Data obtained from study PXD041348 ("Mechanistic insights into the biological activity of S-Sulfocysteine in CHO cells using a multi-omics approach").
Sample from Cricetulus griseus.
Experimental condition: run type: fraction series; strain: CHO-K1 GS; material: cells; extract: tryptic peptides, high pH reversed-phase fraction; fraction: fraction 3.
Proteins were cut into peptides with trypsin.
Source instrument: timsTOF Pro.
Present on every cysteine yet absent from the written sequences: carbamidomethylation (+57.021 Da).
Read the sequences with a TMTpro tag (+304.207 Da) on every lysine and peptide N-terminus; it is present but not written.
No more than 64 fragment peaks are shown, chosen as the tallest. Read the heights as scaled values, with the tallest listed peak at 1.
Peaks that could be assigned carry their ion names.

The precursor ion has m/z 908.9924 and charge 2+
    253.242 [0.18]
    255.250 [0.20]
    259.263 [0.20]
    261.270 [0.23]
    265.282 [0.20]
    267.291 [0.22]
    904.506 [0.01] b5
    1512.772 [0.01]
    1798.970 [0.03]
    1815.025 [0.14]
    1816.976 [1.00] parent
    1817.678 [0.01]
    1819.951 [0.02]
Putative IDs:
#1 QLTQEMMAEK (60%)
#2 something else (40%)
Neutral mass: 1815.970 Da